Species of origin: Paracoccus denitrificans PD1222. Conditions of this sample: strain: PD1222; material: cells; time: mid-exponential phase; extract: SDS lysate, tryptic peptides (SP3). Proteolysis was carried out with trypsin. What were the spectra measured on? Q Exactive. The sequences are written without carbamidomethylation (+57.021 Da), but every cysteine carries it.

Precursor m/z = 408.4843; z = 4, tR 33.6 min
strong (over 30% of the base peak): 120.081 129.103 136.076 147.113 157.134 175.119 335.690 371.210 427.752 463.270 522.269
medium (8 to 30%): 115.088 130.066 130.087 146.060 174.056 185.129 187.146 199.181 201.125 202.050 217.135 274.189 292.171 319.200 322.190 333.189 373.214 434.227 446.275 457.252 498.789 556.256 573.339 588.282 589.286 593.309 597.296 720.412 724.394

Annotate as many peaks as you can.
175.119 = y1 | 457.252 = y4 | 335.690 = y6(2+) | 371.210 = y7(2+) | 427.752 = y8(2+) | 463.270 = y9(2+) | 498.789 = y10(2+) | 185.129 = b2 | 322.190 = b3 | 522.269 = b5 | 157.134 = a2

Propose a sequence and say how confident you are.
  IAHEAIAALAGRPQGR (high)

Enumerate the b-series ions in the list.
b2, b3 and b5.